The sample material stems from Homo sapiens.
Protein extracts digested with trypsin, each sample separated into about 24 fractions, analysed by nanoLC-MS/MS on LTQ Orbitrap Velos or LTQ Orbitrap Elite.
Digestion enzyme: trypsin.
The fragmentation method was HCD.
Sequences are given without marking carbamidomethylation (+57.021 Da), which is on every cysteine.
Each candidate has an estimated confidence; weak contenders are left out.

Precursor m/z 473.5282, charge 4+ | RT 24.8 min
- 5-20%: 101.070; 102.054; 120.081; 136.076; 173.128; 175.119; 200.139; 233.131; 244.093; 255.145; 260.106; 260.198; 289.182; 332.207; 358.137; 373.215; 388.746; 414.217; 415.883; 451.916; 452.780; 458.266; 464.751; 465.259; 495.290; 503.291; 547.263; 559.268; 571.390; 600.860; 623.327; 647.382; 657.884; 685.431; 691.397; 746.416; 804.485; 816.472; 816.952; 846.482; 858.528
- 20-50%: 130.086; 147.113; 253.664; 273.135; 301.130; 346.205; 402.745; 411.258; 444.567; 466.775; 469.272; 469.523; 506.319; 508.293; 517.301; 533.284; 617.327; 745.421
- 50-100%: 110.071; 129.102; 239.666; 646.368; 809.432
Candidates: {"IRVHANLQTIKNENLK": "99%"}
Calculated monoisotopic mass: 1890.0799 Da
Mass error: +2.0 ppm
Species: Homo sapiens
Measured neutral mass: 1890.084 Da
Residues the ladder does not order: I1-H4, N12-N14
Ions assigned:
101.070  immonium Q
102.054  immonium E
110.071  immonium H
129.102  y1-H2O
130.086  y1-NH3
147.113  y1
244.093  int. NE
253.664  b4²⁺
260.198  y2
289.182  b5²⁺
346.205  b6²⁺
358.137  int. NEN
373.215  y6²⁺
402.745  b7²⁺
458.266  b8-NH3²⁺
466.775  b8²⁺
469.272  p-NH3⁴⁺
469.523  p-NH3⁴⁺ M+1
506.319  b4
517.301  b9²⁺
600.860  y10²⁺
617.327  y5
691.397  b6
745.421  y6
804.485  b7